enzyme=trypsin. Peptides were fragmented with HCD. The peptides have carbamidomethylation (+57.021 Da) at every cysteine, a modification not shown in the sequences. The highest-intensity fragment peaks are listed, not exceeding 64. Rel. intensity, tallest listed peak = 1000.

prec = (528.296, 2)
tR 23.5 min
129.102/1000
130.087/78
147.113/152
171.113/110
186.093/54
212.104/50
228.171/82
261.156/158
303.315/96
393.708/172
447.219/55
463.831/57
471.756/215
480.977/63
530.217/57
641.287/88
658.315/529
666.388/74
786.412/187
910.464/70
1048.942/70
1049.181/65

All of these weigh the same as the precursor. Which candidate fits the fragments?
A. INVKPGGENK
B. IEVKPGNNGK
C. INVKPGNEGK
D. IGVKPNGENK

D, i.e. IGVKPNGENK. Matched b and y ions per candidate: 5 for A, 2 for B, 3 for C and 9 for D.

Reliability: 99%
Marked peaks:
- 129.102: y(1)-H2O
- 130.087: y(1)-NH3
- 147.113: y(1)
- 171.113: b(2)
- 212.104: int. PN
- 228.171: int. VK
- 261.156: y(2)
- 393.708: y(7)²⁺
- 447.219: y(4)
- 471.756: y(9)²⁺
- 641.287: y(6)-NH3
- 658.315: y(6)
- 666.388: b(7)
- 786.412: y(7)